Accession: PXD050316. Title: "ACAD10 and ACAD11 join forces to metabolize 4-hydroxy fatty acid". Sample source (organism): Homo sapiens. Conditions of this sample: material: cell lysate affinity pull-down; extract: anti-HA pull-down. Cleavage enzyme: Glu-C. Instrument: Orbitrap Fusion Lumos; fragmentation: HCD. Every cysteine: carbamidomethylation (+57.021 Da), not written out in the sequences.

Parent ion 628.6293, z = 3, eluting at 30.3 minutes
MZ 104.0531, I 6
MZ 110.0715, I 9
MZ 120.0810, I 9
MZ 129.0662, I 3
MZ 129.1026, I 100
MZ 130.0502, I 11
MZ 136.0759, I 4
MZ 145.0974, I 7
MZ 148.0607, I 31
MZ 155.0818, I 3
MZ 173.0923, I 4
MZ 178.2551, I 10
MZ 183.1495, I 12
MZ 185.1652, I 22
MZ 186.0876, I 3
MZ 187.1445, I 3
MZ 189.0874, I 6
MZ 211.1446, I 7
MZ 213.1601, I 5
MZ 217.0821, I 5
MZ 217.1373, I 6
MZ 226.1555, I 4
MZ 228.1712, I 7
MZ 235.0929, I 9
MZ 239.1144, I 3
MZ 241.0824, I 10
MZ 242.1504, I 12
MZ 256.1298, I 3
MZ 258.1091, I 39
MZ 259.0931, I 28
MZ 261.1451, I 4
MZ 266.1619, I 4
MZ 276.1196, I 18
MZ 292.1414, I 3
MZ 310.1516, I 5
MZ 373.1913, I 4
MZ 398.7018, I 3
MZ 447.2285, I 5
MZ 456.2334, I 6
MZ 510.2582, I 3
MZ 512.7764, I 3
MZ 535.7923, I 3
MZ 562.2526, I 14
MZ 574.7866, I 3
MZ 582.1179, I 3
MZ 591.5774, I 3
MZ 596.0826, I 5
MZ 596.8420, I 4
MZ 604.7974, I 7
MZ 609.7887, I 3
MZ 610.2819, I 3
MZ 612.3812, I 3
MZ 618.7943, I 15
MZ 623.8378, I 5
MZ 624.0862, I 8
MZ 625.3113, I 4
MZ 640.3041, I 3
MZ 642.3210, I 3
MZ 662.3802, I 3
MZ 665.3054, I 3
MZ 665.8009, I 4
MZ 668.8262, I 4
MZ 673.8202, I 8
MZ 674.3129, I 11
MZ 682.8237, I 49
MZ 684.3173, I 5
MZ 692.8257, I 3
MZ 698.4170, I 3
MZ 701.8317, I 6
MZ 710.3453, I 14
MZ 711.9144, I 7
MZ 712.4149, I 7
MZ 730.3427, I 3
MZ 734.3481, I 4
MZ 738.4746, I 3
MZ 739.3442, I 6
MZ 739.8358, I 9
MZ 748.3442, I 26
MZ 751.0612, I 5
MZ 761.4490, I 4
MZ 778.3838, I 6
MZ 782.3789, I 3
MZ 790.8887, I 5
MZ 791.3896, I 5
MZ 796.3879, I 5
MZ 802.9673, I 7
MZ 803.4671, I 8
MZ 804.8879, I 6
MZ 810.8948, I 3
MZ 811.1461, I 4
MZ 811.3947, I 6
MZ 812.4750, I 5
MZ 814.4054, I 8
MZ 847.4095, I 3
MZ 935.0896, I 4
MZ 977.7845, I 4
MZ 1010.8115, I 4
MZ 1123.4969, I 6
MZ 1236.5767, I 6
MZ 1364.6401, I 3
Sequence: DTKNRYCGQLQMIQE, very strong
Mods: only the fixed ones | Monoisotopic mass: 1882.8666 Da | Error: -0.3 ppm | Explained intensity: 40% | Bonds covered: 9 of 14 | Organism: Homo sapiens | Precursor neutral mass: 1882.866 Da | Residues the ladder does not order: D1-T2, N4-Y6, C7-Q9
Fragment annotation: [(148.0607, "y1"), (276.1196, "y2"), (217.0821, "b2"), (173.0923, "b3 2+"), (778.3838, "b6"), (1123.4969, "b9"), (562.2526, "b9 2+"), (1236.5767, "b10"), (618.7943, "b10 2+"), (1364.6401, "b11"), (682.8237, "b11 2+"), (748.3442, "b12 2+"), (804.8879, "b13 2+"), (130.0502, "y1-H2O"), (258.1091, "y2-H2O"), (259.0931, "y2-NH3"), (609.7887, "b10-H2O 2+"), (610.2819, "b10-NH3 2+"), (673.8202, "b11-H2O 2+"), (674.3129, "b11-NH3 2+"), (739.3442, "b12-H2O 2+"), (739.8358, "b12-NH3 2+"), (189.0874, "a2"), (373.1913, "int(LQM)"), (104.0531, "M immonium"), (136.0759, "Y immonium")]